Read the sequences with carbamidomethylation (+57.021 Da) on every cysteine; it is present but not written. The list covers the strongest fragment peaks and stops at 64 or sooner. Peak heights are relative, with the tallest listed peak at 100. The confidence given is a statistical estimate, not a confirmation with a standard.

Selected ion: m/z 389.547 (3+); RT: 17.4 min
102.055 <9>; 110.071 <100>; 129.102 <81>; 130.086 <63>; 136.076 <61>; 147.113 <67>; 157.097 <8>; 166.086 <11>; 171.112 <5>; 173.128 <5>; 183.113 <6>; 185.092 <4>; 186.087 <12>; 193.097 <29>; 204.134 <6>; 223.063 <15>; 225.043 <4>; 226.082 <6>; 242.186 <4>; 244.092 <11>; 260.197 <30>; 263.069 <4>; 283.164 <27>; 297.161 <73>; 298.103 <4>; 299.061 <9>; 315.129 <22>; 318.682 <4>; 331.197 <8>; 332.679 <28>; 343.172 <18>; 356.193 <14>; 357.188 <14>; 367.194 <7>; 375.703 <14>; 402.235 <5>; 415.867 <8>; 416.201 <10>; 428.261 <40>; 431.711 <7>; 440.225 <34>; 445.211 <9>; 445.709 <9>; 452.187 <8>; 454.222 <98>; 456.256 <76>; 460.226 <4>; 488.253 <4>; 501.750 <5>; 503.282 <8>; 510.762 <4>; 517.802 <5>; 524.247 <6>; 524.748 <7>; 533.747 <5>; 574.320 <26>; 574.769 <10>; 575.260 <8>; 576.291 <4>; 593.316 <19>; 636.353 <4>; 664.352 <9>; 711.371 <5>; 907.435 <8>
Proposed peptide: REGIHANEIK 99%
Calculated monoisotopic mass: 1165.6204 Da
Intensity explained: 70%
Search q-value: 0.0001
Source protein: Serine/threonine-protein kinase MRCK alpha (CDC42BPA, Q5VT25)
Protein positions: 707-716
Species: Homo sapiens
Residues the ladder does not order: R1-G3, N7-E8
What each peak is: y1 = 147.113, y2 = 260.197, y4 = 503.282, y5 = 574.320, y6 = 711.371, y6(2+) = 356.193, b3 = 343.172, b4 = 456.256, b5 = 593.316, b5(2+) = 297.161, b6 = 664.352, b6(2+) = 332.679, b8 = 907.435, b8(2+) = 454.222, b9(2+) = 510.762, y1-H2O = 129.102, y1-NH3 = 130.086, y2-H2O = 242.186, b5-NH3 = 576.291, b8-NH3(2+) = 445.709, a4 = 428.261, a6 = 636.353, GI internal = 171.112, AN internal = 186.087, NE-H2O internal = 226.082, NE internal = 244.092, ANE internal = 315.129, HANE internal = 452.187, immonium E = 102.055, immonium H = 110.071

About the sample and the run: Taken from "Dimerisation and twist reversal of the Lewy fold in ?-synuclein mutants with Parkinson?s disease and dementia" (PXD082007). Derived from Homo sapiens. Experimental condition: material: brain; extract: sarkosyl-insoluble fraction; method: label-free LC-MS/MS, Q Exactive Plus. Proteins were subjected to digestion with trypsin. Peptide fragmentation: HCD.